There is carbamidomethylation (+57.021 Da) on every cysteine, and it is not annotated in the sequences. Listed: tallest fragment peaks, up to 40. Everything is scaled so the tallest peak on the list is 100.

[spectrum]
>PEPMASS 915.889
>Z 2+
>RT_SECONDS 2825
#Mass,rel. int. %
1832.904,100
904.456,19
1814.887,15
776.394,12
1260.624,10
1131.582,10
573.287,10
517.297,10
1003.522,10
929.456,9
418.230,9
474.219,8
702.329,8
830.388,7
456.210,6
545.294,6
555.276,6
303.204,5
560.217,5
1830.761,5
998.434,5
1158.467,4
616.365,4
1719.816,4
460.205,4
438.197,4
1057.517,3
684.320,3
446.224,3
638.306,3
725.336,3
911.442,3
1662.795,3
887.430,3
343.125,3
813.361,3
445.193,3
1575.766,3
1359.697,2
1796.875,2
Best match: SLEDDICGDTSGMFQR [very likely]
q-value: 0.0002
Precursor neutral mass: 1829.763 Da
Assignments:
445.193	b4
560.217	b5
638.306	y5
725.336	y6
998.434	y9
1158.467	y10
1830.761	p

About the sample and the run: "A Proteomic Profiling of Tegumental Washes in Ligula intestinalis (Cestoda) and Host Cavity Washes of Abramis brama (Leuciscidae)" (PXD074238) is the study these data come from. Sample conditions: extract: PBS wash with protease inhibitors. Proteolysis was carried out with trypsin. These spectra were measured on timsTOF Pro.